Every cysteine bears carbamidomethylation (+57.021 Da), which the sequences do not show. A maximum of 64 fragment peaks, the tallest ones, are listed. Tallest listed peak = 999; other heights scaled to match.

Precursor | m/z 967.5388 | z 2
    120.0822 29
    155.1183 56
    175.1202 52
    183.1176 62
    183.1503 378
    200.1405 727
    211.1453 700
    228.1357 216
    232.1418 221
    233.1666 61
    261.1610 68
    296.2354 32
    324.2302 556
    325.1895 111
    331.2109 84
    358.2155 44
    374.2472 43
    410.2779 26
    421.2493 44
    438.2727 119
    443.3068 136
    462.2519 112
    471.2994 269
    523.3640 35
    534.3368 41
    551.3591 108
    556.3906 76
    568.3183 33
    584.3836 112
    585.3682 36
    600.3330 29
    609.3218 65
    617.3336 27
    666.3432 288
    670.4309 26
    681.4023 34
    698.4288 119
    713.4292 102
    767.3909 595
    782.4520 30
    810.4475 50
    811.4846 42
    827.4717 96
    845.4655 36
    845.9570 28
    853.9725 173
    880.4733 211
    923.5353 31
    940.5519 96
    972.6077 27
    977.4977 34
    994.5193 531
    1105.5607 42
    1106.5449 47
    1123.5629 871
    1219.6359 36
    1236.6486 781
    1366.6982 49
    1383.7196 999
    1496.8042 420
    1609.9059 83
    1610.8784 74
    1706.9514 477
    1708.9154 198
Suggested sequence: NIPLLFLQ(deam)NITGFMVGR (high)
PTMs: deamidation on Q8
Chemical formula: C90H144N22O23S
Theoretical neutral mass: 1933.0495 Da
Explained intensity: 89%
Cleavages seen: 15 of 16
Source protein: Methylcrotonoyl-CoA carboxylase beta chain, mitochondrial (MCCC2, Q9HCC0)
Observed mass: 1933.063 Da
Explained peaks: immonium F (120.0822), y1 (175.1202), int. IP-CO (183.1503), a2 (200.1405), int. IP (211.1453), b2 (228.1357), y2 (232.1418), int. LF-CO (233.1666), int. LF (261.1610), int. IPL (324.2302), b3 (325.1895), y3 (331.2109), int. LLF (374.2472), a4 (410.2779), b4-NH3 (421.2493), b4 (438.2727), y4 (462.2519), int. PLLF (471.2994), a5 (523.3640), b5-NH3 (534.3368), b5 (551.3591), int. PLLFL (584.3836), y5 (609.3218), y6 (666.3432), a6 (670.4309), b6-NH3 (681.4023), b6 (698.4288), int. PLLFLQ(deam) (713.4292), y7 (767.3909), y15-NH3++ (845.4655), y15++ (853.9725), y8 (880.4733), b8-NH3 (923.5353), b8 (940.5519), y9-NH3 (977.4977), y9 (994.5193), y10-H2O (1105.5607), y10-NH3 (1106.5449), y10 (1123.5629), y11 (1236.6486), y12-NH3 (1366.6982), y12 (1383.7196), y13 (1496.8042), y15 (1706.9514)

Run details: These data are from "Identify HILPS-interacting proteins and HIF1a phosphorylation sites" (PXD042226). Sample source (organism): Homo sapiens. Digestion: trypsin. MS2 spectra: HCD, acquired on Q Exactive.